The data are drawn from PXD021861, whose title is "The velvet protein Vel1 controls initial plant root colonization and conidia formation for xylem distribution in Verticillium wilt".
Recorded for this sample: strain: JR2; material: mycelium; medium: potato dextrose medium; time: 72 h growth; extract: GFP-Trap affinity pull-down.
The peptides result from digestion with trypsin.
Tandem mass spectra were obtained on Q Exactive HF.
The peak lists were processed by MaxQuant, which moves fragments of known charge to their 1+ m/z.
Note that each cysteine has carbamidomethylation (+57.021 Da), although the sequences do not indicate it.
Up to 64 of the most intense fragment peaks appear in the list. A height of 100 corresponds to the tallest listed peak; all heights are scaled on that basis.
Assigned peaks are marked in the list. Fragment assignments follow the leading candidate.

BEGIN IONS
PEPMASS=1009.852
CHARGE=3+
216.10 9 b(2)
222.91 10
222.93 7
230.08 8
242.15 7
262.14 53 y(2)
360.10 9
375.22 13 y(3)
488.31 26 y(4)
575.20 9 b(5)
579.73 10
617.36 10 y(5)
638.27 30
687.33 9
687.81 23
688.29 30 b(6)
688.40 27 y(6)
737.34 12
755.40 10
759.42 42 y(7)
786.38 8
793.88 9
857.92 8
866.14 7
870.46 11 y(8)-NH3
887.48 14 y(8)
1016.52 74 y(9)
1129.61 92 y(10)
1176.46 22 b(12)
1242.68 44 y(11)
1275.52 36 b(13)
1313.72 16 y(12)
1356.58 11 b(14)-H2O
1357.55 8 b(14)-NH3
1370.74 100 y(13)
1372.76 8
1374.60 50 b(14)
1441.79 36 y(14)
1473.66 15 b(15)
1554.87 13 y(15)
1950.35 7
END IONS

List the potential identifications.
  SQDDEIGDGTTGVVVLAGALLEQAAELIDK 99%